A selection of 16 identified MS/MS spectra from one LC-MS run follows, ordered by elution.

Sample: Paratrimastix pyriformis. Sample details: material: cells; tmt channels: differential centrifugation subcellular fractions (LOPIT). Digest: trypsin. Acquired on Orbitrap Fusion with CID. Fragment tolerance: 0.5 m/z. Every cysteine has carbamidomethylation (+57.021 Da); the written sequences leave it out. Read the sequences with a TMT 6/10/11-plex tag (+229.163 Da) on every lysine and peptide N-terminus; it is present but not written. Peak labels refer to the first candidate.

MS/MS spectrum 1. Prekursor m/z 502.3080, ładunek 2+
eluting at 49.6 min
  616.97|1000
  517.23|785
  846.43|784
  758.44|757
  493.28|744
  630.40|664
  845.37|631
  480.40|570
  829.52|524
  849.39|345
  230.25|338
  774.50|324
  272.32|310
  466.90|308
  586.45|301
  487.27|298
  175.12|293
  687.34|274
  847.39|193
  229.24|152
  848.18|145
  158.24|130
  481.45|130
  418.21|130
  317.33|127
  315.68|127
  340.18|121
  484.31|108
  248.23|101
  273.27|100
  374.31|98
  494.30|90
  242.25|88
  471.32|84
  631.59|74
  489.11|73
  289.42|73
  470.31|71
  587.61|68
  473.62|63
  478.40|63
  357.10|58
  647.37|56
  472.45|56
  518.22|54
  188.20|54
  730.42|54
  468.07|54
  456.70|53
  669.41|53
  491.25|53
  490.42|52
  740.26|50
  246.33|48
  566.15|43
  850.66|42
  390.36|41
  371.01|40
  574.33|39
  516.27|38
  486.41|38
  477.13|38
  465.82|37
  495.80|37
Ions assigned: y1 +R (175.12), y3 +QA (374.31), y4 +L (487.27), y5 +V (586.45), y6 +T (687.34), b1 +S (317.33), b2 +T (418.21), b3 +V (517.23), b4 +L (630.40), b5 +Q (758.44), b6 +A (829.52), y3-NH3 (357.10), y4-NH3 (470.31), y6-H2O (669.41), a2 (390.36), a5 (730.42), precursor-H2O++ (493.28), b3 isotope (518.22), y5 isotope (587.61), b4 isotope (631.59)
Top hit: STVLQAR [0.99]
Matched intensity: 43%
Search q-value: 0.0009
Protein: Uncharacterized protein (PAPYR_4244, A0ABQ8UKV5)
Order not shown by the fragments: none

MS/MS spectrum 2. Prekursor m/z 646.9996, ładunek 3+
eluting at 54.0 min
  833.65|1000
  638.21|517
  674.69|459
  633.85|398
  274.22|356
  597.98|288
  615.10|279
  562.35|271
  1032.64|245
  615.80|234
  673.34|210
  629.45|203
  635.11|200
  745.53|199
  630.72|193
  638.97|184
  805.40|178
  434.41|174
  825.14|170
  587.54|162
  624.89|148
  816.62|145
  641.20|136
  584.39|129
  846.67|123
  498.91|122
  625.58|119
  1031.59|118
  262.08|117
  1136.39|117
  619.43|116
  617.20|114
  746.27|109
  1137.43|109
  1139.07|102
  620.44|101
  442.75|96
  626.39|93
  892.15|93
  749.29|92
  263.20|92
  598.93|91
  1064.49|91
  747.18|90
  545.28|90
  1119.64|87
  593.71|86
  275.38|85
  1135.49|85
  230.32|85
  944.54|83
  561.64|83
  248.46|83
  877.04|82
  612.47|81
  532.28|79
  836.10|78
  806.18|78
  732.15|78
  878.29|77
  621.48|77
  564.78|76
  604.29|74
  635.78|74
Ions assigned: y2 +VR (274.22), y6 (674.69), y7 +A (745.53), y8 +A (816.62), y9 +Q (944.54), b4 (673.34), b6++ +GH (434.41), b8++ +QQ (562.35), b9++ +A (597.98), b14++ (833.65), precursor-H2O+++ (641.20)
Top hit: EAQDGHQQAATLADVR [0.99]
Matched intensity: 33%
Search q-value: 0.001
Protein: Uncharacterized protein (PAPYR_341, A0ABQ8UZ97)
Order not shown by the fragments: E1-D4, G5-H6, T11-D14, V15-R16

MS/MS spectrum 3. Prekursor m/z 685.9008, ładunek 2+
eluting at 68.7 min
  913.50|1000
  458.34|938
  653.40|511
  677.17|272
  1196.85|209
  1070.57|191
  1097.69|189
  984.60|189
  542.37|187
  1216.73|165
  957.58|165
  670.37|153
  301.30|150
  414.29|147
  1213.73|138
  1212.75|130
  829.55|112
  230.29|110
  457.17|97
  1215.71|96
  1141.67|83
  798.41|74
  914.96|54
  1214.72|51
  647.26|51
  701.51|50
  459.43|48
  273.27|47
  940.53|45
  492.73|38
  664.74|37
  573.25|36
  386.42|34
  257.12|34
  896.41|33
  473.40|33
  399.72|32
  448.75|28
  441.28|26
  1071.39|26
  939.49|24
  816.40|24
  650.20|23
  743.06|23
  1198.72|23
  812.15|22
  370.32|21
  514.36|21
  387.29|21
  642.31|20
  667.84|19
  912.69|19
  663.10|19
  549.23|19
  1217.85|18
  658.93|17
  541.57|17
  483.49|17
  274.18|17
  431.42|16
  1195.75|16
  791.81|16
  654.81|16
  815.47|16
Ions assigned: y3 +LVR (387.29), y4 +A (458.34), y5 +D (573.25), y6 +Q (701.51), y7 +Q (829.55), y8 +Q (957.58), y9 +L (1070.57), b1 +A (301.30), b2 +L (414.29), b3 +Q (542.37), b4 +Q (670.37), b5 +Q (798.41), b6 +D (913.50), b7 +A (984.60), b8 +L (1097.69), b9 +V (1196.85), y2-NH3 (257.12), y3-NH3 (370.32), y4-NH3 (441.28), y8-H2O (939.49), y8-NH3 (940.53), b4-NH3 (653.40), b6-NH3 (896.41), a1 (273.27), a2 (386.42), a3 (514.36), precursor-H2O++ (677.17), y4 isotope (459.43), y9 isotope (1071.39)
Top hit: ALQQQDALVR [0.99]
Matched intensity: 76%
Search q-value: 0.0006
Protein: Uncharacterized protein (PAPYR_9373, A0ABQ8U8I2)
Order not shown by the fragments: none

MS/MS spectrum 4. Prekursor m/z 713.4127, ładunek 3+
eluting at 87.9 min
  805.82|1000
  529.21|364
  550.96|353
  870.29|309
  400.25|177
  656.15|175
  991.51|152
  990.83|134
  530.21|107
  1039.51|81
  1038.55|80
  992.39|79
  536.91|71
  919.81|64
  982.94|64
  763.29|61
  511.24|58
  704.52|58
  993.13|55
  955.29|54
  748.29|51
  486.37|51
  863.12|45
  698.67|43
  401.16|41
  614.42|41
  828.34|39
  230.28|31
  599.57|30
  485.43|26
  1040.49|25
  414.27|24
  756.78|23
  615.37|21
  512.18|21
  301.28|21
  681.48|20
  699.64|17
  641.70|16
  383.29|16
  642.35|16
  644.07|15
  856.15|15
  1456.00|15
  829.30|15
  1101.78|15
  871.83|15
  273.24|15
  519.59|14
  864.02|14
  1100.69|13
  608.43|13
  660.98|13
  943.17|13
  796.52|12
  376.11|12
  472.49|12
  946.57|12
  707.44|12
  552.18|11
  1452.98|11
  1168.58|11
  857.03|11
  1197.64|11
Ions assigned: y3 +PQR (400.25), y4 +E (529.21), y7 +LAD (828.34), y9 +PL (1038.55), y11++ +KE (763.29), y13++ +AE (863.12), y14++ +L (919.81), b1 +A (301.28), b2 +L (414.27), b3 +A (485.43), b4 +E (614.42), b5++ +K (486.37), b6++ +E (550.96), b7++ +P (599.57), b8++ +L (656.15), b10++ +LA (748.29), b11++ +D (805.82), b12++ +E (870.29), b14++ +PQ (982.94), y3 isotope (401.16), y4 isotope (530.21), b4 isotope (615.37), y7 isotope (829.30)
Top hit: ALAEKEPLLADEPQR [0.99]
Matched intensity: 72%
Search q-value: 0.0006
Protein: Cation Diffusion Facilitator (PAPYR_8262, A0ABQ8UB49)
Order not shown by the fragments: L9-A10, P13-Q14

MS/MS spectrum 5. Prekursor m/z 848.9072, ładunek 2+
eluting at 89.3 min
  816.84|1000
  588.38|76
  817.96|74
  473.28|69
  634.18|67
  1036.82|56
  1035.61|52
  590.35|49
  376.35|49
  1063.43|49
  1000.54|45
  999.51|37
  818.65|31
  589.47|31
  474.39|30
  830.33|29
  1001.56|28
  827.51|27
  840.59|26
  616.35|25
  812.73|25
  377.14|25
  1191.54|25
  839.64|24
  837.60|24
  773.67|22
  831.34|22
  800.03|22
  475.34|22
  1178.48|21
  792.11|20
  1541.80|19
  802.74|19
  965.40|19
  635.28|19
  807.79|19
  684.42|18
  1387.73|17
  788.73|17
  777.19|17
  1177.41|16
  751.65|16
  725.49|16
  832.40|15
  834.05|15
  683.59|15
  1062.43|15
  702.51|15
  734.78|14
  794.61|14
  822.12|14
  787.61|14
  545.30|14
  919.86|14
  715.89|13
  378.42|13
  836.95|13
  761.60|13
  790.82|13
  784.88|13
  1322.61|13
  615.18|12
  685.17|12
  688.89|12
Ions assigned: y5 (634.18), b1 +M[Oxidation] (377.14), b7 (1063.43), b9 +QM (1322.61), y5-H2O (616.35)
Top hit: M[Oxidation]EEISLDQMEAR [0.90]
Matched intensity: 7%
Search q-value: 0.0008
Protein: ABC transporter F family member 3 (PAPYR_3759, A0ABQ8UMK5)
Order not shown by the fragments: E2-D7, Q8-M9, E10-R12

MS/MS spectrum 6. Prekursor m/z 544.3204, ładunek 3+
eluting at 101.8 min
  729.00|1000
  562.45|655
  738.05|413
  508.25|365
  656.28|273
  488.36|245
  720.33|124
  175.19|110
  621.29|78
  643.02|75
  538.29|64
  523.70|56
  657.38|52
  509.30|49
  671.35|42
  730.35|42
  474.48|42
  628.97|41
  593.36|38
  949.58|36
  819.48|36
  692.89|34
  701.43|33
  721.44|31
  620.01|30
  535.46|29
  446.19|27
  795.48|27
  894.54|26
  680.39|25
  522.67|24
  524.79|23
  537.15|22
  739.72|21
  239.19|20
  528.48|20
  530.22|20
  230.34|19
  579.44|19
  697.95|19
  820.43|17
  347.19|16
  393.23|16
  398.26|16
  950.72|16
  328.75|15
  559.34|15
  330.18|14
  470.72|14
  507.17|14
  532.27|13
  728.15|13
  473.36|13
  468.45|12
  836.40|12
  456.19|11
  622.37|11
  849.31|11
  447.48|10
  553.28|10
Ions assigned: y1 +R (175.19), y4 +VGD (446.19), y6 +PL (656.28), y10++ (562.45), y11++ +D (620.01), b2 +YD (508.25), b3 +L (621.29), b4 +V (720.33), b5 +V (819.48), b6++ +R (488.36), b9++ +PLV (643.02), b10++ +G (671.35), b11++ +D (729.00), b2 isotope (509.30), b3 isotope (622.37), y6 isotope (657.38), b4 isotope (721.44), b5 isotope (820.43)
Top hit: YDLVVRPLVGDR [0.99]
Matched intensity: 70%
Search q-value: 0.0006
Protein: RING-type domain-containing protein (PAPYR_6404, A0ABQ8UFE7)
Order not shown by the fragments: P7-L8

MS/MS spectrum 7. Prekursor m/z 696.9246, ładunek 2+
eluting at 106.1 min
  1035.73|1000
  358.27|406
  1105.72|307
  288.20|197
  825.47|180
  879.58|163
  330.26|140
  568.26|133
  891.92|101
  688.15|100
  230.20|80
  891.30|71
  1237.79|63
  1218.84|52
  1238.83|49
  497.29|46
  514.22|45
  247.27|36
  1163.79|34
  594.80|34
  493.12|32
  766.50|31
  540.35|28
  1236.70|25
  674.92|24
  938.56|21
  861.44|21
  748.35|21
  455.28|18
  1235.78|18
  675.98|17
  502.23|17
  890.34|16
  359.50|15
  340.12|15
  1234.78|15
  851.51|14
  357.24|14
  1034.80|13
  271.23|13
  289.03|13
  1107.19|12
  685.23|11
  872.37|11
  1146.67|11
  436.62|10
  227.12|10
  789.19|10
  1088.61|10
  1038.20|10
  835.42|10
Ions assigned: y2 +IR (288.20), y4 +PE (514.22), y7 +PTL (825.47), y8 +L (938.56), y9 +P (1035.73), b1 +Q (358.27), b3 +PL (568.26), b5 +PT (766.50), b6 +L (879.58), b8 +PE (1105.72), b9 +I (1218.84), y4-NH3 (497.29), b5-H2O (748.35), b6-H2O (861.44), a1 (330.26), a3 (540.35), precursor-H2O++ (688.15)
Top hit: QPLPTLPEIR [0.99]
Matched intensity: 77%
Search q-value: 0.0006
Protein: Nicotinate phosphoribosyltransferase (PAPYR_260, A0ABQ8UV92)
Order not shown by the fragments: P4-T5, P7-E8

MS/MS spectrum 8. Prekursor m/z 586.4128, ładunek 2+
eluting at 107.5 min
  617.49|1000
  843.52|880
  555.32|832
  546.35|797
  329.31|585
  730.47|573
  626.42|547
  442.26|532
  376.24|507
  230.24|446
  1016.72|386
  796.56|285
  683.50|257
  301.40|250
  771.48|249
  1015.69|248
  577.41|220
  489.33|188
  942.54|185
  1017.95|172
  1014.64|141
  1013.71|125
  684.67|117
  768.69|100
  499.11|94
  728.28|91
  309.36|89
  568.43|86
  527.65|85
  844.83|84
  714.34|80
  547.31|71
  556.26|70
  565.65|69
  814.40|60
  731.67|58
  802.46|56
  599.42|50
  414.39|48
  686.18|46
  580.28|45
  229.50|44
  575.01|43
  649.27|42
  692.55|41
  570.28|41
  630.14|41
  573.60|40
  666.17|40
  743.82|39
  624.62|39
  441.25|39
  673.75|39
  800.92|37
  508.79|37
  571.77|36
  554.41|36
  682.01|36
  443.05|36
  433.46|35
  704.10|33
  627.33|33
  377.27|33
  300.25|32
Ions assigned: y1 +K (376.24), y2 +I (489.33), y3 +G (546.35), y4 +A (617.49), y4++ (309.36), y5 +L (730.47), y6 +L (843.52), b1 +V (329.31), b2 +L (442.26), b3 +L (555.32), b4 +A (626.42), b5 +G (683.50), b6 +I (796.56), y4-H2O (599.42), a2 (414.39), precursor-H2O++ (577.41), y1 isotope (377.27), y3 isotope (547.31), b3 isotope (556.26), b4 isotope (627.33), b5 isotope (684.67), y5 isotope (731.67)
Top hit: VLLAGIK [0.99]
Matched intensity: 67%
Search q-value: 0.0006
Protein: Tubulin tyrosine ligase-related (PAPYR_2373, A0ABQ8UQ86)
Order not shown by the fragments: none

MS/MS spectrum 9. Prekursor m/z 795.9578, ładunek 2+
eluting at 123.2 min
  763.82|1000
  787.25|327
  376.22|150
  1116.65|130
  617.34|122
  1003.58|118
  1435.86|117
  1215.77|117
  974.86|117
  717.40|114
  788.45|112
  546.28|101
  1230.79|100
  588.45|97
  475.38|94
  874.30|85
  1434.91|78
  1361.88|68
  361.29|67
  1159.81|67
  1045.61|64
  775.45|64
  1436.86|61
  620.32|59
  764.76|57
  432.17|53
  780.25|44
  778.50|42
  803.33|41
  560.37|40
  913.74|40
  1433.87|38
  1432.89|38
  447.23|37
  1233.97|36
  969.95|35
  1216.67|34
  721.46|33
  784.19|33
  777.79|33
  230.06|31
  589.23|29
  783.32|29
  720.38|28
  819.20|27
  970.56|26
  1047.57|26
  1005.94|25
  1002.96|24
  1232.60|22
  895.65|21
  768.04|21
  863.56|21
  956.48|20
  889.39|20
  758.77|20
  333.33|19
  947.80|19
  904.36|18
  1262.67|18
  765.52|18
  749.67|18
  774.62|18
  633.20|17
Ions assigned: y1 +K (376.22), y2 +V (475.38), y3 +L (588.45), y4 +E (717.40), y6 +WA (974.86), y7 +A (1045.61), y8 +N (1159.81), y9 +A (1230.79), b1 +M (361.29), b2 +A (432.17), b3 +N (546.28), b4 +A (617.34), b5 +W (803.33), b6 +A (874.30), b7 +E (1003.58), b8 +L (1116.65), b9 +V (1215.77), y6-H2O (956.48), a1 (333.33), a5 (775.45), precursor-H2O++ (787.25), b9 isotope (1216.67)
Top hit: MANAWAELVK [0.99]
Matched intensity: 46%
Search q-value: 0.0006
Protein: ubiquitinyl hydrolase 1 (PAPYR_5347, A0ABQ8UNC9)
Order not shown by the fragments: none

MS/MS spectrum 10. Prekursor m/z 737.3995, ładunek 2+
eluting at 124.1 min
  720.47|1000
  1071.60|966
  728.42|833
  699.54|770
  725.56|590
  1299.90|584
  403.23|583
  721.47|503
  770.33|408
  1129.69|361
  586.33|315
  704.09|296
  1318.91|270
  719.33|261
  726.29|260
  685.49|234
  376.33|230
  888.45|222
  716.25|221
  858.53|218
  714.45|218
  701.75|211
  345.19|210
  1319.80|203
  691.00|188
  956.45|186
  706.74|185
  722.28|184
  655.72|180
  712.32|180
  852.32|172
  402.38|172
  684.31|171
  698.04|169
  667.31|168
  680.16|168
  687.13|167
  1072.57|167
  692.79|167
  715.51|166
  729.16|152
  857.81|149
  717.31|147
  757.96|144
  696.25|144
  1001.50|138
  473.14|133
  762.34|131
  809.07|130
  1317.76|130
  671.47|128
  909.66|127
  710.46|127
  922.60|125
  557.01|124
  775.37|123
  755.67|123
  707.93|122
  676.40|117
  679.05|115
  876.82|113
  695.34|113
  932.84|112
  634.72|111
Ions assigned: y3 +LDR (403.23), y6 +AWD (775.37), y7 +L (888.45), y8 +L (1001.50), y10 +GA (1129.69), b1 +D (345.19), b2 +G (402.38), b3 +A (473.14), b4 +L (586.33), b5 +L (699.54), b6 +A (770.33), b7 +W (956.45), b8 +D (1071.60), b10 +LD (1299.90), precursor-H2O++ (728.42)
Top hit: DGALLAWDLDR [0.99]
Matched intensity: 38%
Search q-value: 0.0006
Protein: Transcriptional activator SPT8 (PAPYR_10158, A0ABQ8UAD5)
Order not shown by the fragments: L9-D10

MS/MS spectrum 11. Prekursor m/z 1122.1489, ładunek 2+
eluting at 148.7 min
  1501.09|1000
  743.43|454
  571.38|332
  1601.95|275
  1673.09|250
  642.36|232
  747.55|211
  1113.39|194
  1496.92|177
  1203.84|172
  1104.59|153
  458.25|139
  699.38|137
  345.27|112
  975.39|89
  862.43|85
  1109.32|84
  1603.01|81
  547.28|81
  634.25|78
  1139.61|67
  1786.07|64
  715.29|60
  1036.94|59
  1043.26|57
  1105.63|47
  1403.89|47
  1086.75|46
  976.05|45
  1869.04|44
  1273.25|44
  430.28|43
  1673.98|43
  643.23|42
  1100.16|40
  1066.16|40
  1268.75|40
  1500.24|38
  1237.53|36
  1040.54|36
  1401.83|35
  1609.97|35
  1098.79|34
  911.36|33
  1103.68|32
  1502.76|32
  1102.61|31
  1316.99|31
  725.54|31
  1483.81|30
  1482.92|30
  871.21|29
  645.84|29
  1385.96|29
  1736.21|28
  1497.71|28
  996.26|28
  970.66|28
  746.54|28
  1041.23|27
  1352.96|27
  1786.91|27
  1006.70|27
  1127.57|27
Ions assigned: y3 +GNK (547.28), y4 +S (634.25), y5 +L (747.55), y6 +D (862.43), y7 +L (975.39), y8 +E (1104.59), y9 +V (1203.84), y11 +SL (1403.89), y12 +P (1501.09), y13 +T (1601.95), y14 +A (1673.09), y15 +L (1786.07), b1 +D (345.27), b2 +I (458.25), b3 +L (571.38), b4 +A (642.36), b5 +T (743.43), b8 +PSL (1040.54), b9 +V (1139.61), b10 +E (1268.75), b12 +LD (1496.92), b13 +L (1609.97), y8-H2O (1086.75), y11-H2O (1385.96), y12-H2O (1482.92), y12-NH3 (1483.81), b5-H2O (725.54), a2 (430.28), precursor-H2O++ (1113.39), b4 isotope (643.23), y8 isotope (1105.63), y13 isotope (1603.01), y14 isotope (1673.98), y15 isotope (1786.91)
Top hit: DILATPSLVELDLSGNK [0.99]
Matched intensity: 80%
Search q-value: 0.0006
Protein: Leucine Rich Repeat protein (PAPYR_10877, A0ABQ8U987)
Order not shown by the fragments: S7-L8, G15-K17

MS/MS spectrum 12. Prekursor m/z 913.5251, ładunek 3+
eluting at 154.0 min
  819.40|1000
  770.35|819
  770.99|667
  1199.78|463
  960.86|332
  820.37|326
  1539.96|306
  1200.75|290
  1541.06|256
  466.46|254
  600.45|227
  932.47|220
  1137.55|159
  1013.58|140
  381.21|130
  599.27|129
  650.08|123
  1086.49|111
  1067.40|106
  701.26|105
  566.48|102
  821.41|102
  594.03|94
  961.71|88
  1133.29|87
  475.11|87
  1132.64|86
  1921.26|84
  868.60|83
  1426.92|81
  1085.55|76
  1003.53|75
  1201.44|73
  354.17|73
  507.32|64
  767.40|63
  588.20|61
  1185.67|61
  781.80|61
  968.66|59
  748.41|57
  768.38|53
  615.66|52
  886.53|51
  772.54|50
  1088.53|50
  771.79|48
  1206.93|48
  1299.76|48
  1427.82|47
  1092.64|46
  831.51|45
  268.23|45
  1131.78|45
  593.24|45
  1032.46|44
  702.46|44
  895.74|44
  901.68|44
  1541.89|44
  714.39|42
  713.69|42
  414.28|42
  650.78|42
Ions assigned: y4 (466.46), y7 +PQQ (819.40), y8 +I (932.47), y9 +A (1003.53), y11 +PV (1199.78), y11++ (600.45), b3 +QQL (599.27), b5 +PA (767.40), b7 +FV (1013.58), b10++ +GDL (650.08), b11 +Q (1426.92), b12 +L (1539.96), b12++ (770.35), b14++ +PV (868.60), b16++ +AI (960.86), b19++ +PQQ (1137.55), y10-NH3 (1085.55), a6 (886.53), y7 isotope (820.37), y11 isotope (1200.75), b11 isotope (1427.82), b12 isotope (1541.06)
Top hit: QQLPAFVGDLQLPVAIPQQPPPR [0.99]
Matched intensity: 62%
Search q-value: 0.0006
Protein: Protein-serine/threonine phosphatase (PAPYR_11856, A0ABQ8U5L6)
Order not shown by the fragments: Q1-L3, P4-A5, F6-V7, G8-L10, P13-V14, P17-Q19, P20-R23

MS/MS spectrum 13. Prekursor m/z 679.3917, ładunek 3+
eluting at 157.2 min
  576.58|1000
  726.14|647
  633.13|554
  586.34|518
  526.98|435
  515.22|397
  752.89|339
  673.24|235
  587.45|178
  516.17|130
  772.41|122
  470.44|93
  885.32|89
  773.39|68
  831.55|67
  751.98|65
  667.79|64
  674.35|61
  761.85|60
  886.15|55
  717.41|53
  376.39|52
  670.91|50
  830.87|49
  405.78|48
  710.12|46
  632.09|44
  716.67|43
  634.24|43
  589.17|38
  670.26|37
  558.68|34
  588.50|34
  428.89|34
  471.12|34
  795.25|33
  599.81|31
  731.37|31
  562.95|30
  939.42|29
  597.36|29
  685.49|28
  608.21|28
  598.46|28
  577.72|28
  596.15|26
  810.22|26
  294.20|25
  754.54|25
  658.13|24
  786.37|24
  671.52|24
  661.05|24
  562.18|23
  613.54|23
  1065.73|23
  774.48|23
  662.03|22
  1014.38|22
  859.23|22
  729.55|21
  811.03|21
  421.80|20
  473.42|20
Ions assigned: y4 (515.22), y5 +A (586.34), y6 +S (673.24), y7 +V (772.41), y8 +L (885.32), b7 (939.42), b7++ (470.44), b8++ +L (526.98), b9++ +V (576.58), b10++ +L (633.13), b12++ +VS (726.14), y4 isotope (516.17), y5 isotope (587.45), y6 isotope (674.35), y7 isotope (773.39), y8 isotope (886.15)
Top hit: DAPLLAELVLVSAPNER [0.99]
Matched intensity: 70%
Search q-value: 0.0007
Protein: F-box domain-containing protein (PAPYR_1705, A0ABQ8UVL5)
Order not shown by the fragments: D1-E7, P14-R17

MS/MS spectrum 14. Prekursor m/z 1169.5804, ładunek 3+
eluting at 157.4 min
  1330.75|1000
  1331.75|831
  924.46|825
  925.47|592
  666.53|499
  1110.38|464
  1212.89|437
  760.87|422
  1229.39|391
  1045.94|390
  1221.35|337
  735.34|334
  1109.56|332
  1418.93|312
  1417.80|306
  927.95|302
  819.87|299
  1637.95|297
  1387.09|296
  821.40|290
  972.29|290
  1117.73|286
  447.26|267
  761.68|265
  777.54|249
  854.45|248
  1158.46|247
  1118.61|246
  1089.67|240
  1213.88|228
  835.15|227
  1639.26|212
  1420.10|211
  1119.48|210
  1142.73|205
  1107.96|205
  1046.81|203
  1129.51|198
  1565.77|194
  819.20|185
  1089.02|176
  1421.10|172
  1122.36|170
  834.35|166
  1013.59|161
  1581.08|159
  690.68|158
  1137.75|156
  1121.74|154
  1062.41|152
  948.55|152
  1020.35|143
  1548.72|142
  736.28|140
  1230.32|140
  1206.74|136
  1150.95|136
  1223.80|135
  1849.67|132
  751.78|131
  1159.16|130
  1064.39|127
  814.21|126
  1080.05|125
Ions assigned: y2 +AK (447.26), y5 +AGC (735.34), y6 +V (834.35), y11 (1330.75), y12 +S (1417.80), b5 (777.54), b6 +F (924.46), b13 (1637.95), b16++ +SFA (972.29), b17++ +F (1045.94), b18++ +S (1089.02), b19++ +P (1137.75), b21++ +DG (1223.80), b24++ +NLV (1387.09), b18-H2O++ (1080.05), y5 isotope (736.28), b6 isotope (925.47), y11 isotope (1331.75), y12 isotope (1418.93)
Top hit: EAEFAFPEESTAVSFAFSPDGNLVAGCAK [0.90]
Matched intensity: 40%
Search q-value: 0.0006
Protein: THO complex subunit 3 (PAPYR_6335, A0ABQ8UFN9)
Order not shown by the fragments: E1-A5, P7-V13, S14-A16, D20-G21, N22-L23, A25-C27, A28-K29

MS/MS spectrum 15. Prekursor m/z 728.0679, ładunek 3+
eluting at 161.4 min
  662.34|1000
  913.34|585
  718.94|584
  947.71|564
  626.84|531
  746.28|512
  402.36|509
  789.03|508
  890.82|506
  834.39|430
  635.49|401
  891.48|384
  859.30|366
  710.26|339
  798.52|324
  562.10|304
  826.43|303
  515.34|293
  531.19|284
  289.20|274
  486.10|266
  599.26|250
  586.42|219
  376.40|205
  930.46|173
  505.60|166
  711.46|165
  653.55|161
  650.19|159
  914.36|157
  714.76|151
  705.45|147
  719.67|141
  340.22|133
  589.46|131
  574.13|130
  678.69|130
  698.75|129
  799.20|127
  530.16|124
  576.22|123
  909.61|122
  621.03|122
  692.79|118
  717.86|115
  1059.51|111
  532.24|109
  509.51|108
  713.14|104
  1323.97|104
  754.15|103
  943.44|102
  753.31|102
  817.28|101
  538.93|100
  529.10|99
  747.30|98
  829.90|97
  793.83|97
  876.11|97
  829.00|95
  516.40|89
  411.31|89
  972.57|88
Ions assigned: y2 +NR (289.20), y3 +I (402.36), y4 +I (515.34), y5 +A (586.42), y6 +C (746.28), y7 +I (859.30), y8 +A (930.46), y9 +E (1059.51), y9++ (530.16), y11++ +PL (635.49), y12++ +D (692.79), b3 +NAA (486.10), b4 +L (599.26), b6 +QA (798.52), b7 +D (913.34), b9++ +PL (562.10), b10++ +E (626.84), b11++ +A (662.34), b12++ +I (718.94), b13++ +C (799.20), b14++ +A (834.39), b15++ +I (890.82), b16++ +I (947.71), b11-H2O++ (653.55), y4 isotope (516.40), y6 isotope (747.30), b7 isotope (914.36)
Top hit: NAALQADPLEAICAIINR [0.99]
Matched intensity: 62%
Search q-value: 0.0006
Protein: Serine/threonine-protein phosphatase (PAPYR_4561, A0ABQ8UJU7)
Order not shown by the fragments: N1-A3, Q5-A6, P8-L9, N17-R18

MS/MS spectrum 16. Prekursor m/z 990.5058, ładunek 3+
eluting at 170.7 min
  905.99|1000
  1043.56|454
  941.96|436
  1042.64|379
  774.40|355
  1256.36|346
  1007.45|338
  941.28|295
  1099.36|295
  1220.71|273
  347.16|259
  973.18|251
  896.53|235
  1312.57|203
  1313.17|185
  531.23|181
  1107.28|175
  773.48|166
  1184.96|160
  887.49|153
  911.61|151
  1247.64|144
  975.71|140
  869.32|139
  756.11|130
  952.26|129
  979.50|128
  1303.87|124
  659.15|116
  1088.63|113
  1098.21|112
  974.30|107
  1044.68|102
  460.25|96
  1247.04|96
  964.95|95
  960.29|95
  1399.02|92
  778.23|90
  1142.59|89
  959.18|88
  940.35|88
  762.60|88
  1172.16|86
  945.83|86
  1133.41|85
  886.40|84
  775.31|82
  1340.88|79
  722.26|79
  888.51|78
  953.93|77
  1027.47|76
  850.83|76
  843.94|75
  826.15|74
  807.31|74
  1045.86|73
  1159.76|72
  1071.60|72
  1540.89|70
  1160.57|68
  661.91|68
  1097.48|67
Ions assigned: y3 +DGR (347.16), y4 +I (460.25), y5 +A (531.23), y8 +NGA (773.48), y9 +L (886.40), y11 +MA (1088.63), y12 +A (1159.76), b6 (896.53), b7 +F (1043.56), b12 (1540.89), b15++ +AQA (905.99), b16++ +A (941.96), b17++ +M (1007.45), b18++ +A (1042.64), b19++ +L (1099.36), b21++ +NG (1184.96), y11-NH3 (1071.60), y12-NH3 (1142.59), b7 isotope (1044.68)
Top hit: GFGYIEFPTVEAAQAAMALNGAAIDGR [0.90]
Matched intensity: 45%
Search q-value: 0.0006
Protein: Nucleolin S homeolog (PAPYR_8034, A0ABQ8UBH7)
Order not shown by the fragments: G1-E6, P8-A12, A13-A15, N20-G21, D25-R27